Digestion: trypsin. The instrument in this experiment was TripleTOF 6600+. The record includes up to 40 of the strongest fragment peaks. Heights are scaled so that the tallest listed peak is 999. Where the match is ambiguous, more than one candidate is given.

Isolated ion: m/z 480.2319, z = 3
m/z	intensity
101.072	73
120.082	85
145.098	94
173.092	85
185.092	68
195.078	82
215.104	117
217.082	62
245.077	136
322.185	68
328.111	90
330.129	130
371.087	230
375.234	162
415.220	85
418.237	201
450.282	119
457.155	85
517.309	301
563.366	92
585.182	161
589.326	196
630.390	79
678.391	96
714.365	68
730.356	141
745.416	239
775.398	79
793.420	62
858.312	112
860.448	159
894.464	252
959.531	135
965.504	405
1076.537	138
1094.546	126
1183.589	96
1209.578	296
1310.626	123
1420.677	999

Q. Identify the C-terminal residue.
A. R = arginine.

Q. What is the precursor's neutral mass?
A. By the relation M = (m/z − 1.00728) × 3, M is 1437.674 Da.

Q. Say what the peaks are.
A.
- y(2) +FR, 322.185
- y(3) +K, 450.282
- y(4) +L, 563.366
- y(5) +D, 678.391
- y(6) +D, 793.420
- y(7) +T, 894.464
- y(8) +A, 965.504
- y(9) +E, 1094.546
- y(10) +D, 1209.578
- y(11) +T, 1310.626
- y(9)-18, 1076.537
- b(3)-17, 328.111
- b(4)-17, 457.155
- b(8)-18, 858.312
- a(1), 101.072
- imm F, 120.082

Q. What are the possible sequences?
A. QTDEATDDLKFR
ID confidence: 99%

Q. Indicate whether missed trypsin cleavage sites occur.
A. Number missed: 1, directly after K10.

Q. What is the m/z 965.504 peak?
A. The ion y(8) accounts for m/z 965.504: the last 8 residues (ATDDLKFR), charge 1+.